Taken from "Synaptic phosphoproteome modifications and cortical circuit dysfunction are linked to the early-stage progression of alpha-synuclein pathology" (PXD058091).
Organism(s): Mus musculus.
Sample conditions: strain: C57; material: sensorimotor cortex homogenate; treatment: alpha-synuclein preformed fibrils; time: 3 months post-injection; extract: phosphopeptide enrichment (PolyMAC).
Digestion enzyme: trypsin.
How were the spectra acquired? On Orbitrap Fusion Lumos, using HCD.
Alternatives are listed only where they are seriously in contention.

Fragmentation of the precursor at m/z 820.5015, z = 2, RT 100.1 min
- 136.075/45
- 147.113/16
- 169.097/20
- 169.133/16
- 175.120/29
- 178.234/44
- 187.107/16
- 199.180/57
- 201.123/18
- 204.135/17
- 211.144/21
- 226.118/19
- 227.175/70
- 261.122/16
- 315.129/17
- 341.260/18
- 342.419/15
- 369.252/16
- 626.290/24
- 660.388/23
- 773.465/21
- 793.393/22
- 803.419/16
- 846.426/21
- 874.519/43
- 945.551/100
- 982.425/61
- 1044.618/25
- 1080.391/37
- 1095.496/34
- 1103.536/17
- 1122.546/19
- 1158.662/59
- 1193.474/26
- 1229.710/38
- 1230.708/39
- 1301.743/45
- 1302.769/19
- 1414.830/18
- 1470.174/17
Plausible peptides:
#1 LLLAANVATLGLLMAR | 99%
Mass error: +1.8 ppm
Matched intensity: 43%
From protein: Neurochondrin (Ncdn, Q9Z0E0)
Protein's organism: Mus musculus
Order not shown by the fragments: L3-A4, G11-A15
Assigned peaks: 175.120 = y1; 199.180 = a2; 227.175 = b2; 369.252 = LLAA internal; 660.388 = y6; 773.465 = y7; 874.519 = y8; 945.551 = y9; 1044.618 = y10; 1158.662 = y11; 1229.710 = y12; 1230.708 = y12 M+1